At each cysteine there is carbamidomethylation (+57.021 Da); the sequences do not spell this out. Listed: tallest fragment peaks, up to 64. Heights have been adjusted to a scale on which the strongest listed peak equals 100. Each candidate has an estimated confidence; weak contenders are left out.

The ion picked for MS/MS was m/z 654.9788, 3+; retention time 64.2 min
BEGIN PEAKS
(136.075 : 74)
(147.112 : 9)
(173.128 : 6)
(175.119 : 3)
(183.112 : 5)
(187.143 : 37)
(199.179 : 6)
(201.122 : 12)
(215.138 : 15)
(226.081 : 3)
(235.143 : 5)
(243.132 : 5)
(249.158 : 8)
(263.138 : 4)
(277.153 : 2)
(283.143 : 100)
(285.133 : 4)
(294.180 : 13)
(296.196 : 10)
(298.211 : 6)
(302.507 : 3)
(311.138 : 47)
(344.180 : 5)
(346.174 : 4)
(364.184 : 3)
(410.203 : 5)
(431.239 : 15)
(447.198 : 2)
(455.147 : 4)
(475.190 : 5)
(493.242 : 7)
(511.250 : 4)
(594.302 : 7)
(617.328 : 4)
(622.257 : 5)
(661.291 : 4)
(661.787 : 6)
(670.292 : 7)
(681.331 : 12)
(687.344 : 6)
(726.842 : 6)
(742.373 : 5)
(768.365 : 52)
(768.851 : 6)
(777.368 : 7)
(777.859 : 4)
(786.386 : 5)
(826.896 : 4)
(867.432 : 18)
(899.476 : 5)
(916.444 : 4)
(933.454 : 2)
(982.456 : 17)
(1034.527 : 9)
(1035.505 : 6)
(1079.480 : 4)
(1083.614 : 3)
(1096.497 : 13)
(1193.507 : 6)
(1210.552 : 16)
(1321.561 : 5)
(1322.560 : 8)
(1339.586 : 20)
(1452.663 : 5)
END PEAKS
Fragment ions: 136.075 [imm(Y)]; 147.112 [y1]; 173.128 [VT-28 internal]; 183.112 [VT-18 internal]; 187.143 [TI-28 internal]; 201.122 [VT internal]; 215.138 [TI internal]; 235.143 [YV-28 internal]; 243.132 [IE internal]; 263.138 [YV internal]; 277.153 [y2-17]; 283.143 [a2]; 285.133 [HF internal]; 294.180 [y2]; 311.138 [b2]; 344.180 [TIE internal]; 346.174 [YVT-18 internal]; 364.184 [YVT internal]; 410.203 [b3]; 431.239 [y3]; 475.190 [SSYH internal]; 493.242 [b4-18]; 511.250 [b4]; 594.302 [y4]; 661.291 [y11-18(2+)]; 661.787 [y11-17(2+)]; 670.292 [y11(2+)]; 681.331 [y5]; 726.842 [y12(2+)]; 768.365 [y6]; 768.851 [y13-17(2+)]; 777.368 [y13(2+)]; 826.896 [y14(2+)]; 867.432 [b7]; 982.456 [y8]; 1079.480 [b9-17]; 1096.497 [b9]; 1193.507 [y10-17]; 1210.552 [y10]; 1321.561 [y11-18]; 1322.560 [y11-17]; 1339.586 [y11]; 1452.663 [y12]
Proposed sequence: FYVTIENNDVSSYHFK
Conf.: 99%
Modifications: none | Chemical formula: C91H127N21O28 | Share of listed intensity explained: 85% | Bond coverage: 14 of 15 | Organism: Nasonia vitripennis | Measured neutral mass: 1961.915 Da

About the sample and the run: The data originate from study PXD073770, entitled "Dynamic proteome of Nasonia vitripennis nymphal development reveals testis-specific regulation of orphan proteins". Origin (species): Nasonia vitripennis. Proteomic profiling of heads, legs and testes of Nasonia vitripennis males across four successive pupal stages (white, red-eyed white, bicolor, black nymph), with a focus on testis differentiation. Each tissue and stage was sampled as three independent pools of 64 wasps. Protease used: trypsin. Data were collected on Q Exactive HF.